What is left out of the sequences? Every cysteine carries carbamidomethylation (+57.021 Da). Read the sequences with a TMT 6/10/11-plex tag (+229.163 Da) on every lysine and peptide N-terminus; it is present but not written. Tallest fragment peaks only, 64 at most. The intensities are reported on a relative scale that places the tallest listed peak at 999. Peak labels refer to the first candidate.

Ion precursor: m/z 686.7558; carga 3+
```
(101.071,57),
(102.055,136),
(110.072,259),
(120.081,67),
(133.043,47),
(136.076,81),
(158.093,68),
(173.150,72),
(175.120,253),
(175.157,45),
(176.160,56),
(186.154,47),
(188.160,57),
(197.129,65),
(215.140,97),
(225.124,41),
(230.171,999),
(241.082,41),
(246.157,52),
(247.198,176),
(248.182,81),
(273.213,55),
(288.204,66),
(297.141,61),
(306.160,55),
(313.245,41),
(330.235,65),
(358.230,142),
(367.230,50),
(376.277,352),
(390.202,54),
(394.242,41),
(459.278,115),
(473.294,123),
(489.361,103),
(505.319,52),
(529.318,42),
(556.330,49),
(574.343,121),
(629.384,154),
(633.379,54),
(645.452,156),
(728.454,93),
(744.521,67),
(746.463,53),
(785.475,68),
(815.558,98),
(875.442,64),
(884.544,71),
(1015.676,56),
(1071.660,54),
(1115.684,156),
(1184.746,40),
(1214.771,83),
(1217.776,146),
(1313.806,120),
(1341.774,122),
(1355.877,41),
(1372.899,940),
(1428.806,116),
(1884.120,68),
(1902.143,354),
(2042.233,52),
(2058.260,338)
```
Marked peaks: 101.071: immonium Q, 102.055: immonium E, 230.171: intact tag, 376.277: y1, 505.319: y2, 529.318: b3, 633.379: y3, 728.454: y4-H2O, 746.463: y4, 1071.660: b6, 1184.746: b7, 2058.260: precursor
Peptide matches:
#1 GLEANKLQLQEK, 90%
PTMs: only the fixed ones; Backbone bonds with an ion: 7 of 11; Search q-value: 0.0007; Organism: Homo sapiens; Precursor neutral mass: 2057.246 Da; Residues the ladder does not order: G1-E3, A4-K6

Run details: The sample is from Homo sapiens. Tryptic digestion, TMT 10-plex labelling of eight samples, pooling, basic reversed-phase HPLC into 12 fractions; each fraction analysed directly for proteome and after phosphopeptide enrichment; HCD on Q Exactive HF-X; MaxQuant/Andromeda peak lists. Recorded for this sample: strain: iPSC line with NKX2-1 GFP and SFTPC tdTomato reporters; material: iPSC-derived alveolar epithelial type 2 cells; genotype: doxycycline-inducible KRAS G12D in AAVS1; extract: whole proteome; tmt mix: doxycycline vs vehicle. The digestion used trypsin. Acquired on Q Exactive HF-X. Processing: isotope clusters collapsed and converted to charge 1; other peaks left as measured.